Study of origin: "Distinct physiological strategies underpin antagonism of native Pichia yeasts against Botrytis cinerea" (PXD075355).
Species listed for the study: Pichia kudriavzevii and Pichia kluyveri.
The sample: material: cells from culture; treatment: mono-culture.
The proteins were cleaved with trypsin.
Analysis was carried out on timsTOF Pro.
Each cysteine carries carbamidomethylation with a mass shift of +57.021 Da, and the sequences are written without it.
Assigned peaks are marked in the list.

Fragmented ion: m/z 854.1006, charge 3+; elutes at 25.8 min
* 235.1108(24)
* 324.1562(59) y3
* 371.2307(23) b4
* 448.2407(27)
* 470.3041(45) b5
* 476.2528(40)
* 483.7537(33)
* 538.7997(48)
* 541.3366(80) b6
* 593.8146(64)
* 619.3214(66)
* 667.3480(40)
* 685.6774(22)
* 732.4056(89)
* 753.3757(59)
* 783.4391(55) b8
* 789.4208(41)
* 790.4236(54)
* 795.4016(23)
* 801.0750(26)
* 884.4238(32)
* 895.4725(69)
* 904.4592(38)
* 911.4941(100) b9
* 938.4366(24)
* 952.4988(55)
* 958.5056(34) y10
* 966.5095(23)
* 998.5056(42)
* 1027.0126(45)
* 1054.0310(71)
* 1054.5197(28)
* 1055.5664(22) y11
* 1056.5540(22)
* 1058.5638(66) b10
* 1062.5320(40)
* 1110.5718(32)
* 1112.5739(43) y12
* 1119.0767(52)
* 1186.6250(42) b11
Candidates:
* IGSIVANQQFQFDGPPPQAGAIYAA, probable, 90%
Mods: none; Formula: C117H174N30O35; Share of listed intensity explained: 32%; Observed mass: 2559.280 Da; Residues whose order the peaks leave open: I1-I4, N7-Q8, F12-D13, P16-I22, Y23-A25